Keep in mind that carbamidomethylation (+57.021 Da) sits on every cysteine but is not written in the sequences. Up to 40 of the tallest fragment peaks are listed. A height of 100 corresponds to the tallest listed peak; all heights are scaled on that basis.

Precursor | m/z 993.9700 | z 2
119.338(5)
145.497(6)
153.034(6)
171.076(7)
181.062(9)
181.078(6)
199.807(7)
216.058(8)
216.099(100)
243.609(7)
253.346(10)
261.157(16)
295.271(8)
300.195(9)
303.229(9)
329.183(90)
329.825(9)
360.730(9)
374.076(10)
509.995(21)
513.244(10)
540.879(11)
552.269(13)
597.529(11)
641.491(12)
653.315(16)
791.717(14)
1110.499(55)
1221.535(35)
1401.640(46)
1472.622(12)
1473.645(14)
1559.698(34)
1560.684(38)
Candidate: TNLVSAYQN(deam)NDITEFEK (55%); else TNLVSAYQNN(deam)DITEFEK (45%)
The peaks do not settle the modification site.
Source protein: COP9 signalosome complex subunit 2 (COPS2, P61201)
Residues: 312-328
Taxon: Homo sapiens
Neutral mass: 1985.925 Da
Fragment ions, taking the likeliest candidate:
- b2, 216.10
- internal LVS, 300.20
- b3, 329.18
- y4, 552.27
- y5, 653.32
- y9, 1110.50
- b11, 1221.54
- y11, 1401.64
- y13, 1559.70

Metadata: The sample was taken from Homo sapiens. Fragmentation | HCD.